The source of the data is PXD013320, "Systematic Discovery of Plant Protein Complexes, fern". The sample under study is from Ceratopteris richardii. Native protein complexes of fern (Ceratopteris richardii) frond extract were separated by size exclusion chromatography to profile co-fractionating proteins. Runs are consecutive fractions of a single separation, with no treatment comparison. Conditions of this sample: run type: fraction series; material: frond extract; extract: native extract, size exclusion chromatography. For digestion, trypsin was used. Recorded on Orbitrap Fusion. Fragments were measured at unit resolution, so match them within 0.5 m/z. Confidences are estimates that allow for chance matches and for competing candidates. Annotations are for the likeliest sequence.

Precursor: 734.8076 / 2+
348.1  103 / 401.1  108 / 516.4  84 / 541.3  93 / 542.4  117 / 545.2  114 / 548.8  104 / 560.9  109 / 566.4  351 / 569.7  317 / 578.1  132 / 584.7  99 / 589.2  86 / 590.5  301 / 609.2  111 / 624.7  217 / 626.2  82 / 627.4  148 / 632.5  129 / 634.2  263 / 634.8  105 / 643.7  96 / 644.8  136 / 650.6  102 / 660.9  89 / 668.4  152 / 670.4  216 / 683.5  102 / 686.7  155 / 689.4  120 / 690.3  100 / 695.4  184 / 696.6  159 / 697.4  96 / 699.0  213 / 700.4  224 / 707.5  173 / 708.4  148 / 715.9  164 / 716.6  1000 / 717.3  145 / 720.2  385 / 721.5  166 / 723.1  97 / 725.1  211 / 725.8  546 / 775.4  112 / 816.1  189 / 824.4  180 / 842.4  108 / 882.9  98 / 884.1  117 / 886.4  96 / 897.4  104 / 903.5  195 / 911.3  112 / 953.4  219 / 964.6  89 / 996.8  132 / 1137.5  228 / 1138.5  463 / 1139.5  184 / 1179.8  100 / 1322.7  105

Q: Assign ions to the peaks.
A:
566.4: y5
695.4: y6
824.4: y7
953.4: y8
590.5: y10(2+)
1322.7: b12
725.8: p-18(2+)

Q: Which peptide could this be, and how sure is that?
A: SDSPEEEEGQAYK
ID confidence: 99%
Close rivals: none

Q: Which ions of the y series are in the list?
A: y5, y6, y7, y8 and y10.